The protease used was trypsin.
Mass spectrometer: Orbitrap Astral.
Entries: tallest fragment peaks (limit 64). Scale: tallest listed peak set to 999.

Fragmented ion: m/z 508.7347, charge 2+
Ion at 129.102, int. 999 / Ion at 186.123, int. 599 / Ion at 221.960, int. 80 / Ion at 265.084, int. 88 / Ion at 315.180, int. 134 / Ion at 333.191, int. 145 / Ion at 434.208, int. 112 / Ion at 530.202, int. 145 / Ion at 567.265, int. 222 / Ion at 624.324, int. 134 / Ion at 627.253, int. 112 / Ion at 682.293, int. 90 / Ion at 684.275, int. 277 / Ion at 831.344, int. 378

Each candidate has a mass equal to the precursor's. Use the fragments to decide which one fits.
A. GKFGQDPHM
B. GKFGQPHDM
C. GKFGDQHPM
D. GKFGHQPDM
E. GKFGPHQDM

The answer is E, GKFGPHQDM. Counting the matched b and y ions gives 6 for A, 7 for B, 6 for C, 7 for D and 9 for E.

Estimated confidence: 0.99
Annotated peaks:
* 265.084 = y2
* 530.202 = y4
* 627.253 = y5
* 684.275 = y6
* 831.344 = y7
* 186.123 = b2
* 333.191 = b3
* 624.324 = b6
* 434.208 = b8 2+
* 315.180 = b3-H2O